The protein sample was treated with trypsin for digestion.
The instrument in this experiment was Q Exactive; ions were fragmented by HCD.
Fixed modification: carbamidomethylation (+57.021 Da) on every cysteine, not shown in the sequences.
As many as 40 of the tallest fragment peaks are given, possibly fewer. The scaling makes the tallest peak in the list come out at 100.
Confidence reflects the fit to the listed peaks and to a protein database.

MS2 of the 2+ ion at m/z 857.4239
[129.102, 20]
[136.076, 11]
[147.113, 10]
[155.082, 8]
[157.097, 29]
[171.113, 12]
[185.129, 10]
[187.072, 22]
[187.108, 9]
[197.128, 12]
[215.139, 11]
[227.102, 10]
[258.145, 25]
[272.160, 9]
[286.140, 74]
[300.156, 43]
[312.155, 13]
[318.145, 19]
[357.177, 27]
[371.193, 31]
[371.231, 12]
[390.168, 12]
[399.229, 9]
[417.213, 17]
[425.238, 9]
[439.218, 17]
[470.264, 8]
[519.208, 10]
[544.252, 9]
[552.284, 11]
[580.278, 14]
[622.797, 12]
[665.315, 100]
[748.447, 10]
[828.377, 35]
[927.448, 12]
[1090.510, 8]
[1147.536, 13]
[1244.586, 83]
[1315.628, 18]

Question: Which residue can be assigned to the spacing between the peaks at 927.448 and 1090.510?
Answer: Delta = 163.062; match: tyrosine (Y) (residue mass 163.063).

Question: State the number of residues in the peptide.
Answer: A total of 15 residues.

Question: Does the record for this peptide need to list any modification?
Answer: No, there is none to report.

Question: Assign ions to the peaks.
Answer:
- 147.11: y1+
- 439.22: y3+
- 665.32: y5+
- 828.38: y6+
- 927.45: y7+
- 1090.51: y8+
- 1147.54: y9+
- 1244.59: y10+
- 622.80: y10++
- 1315.63: y11+
- 157.10: b2+
- 286.14: b3+
- 399.23: b4+
- 470.26: b5+
- 129.10: a2+
- 258.15: a3+
- 371.23: a4+
- 155.08: internal PG
- 185.13: internal IA
- 187.07: internal GE
- 227.10: internal PE
- 300.16: internal GEI
- 318.15: internal PGY
- 371.19: internal GEIA
- 390.17: internal YPE
- 417.21: internal PGYV
- 519.21: internal PEYE
- 580.28: internal PGYVY
- 136.08: Y immonium

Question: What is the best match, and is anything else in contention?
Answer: VGEIAPGYVYPEYEK
Reliability: 0.99

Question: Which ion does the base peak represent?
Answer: m/z 665.315 is assigned as y5+, that is, the last 5 residues (PEYEK), charge 1+.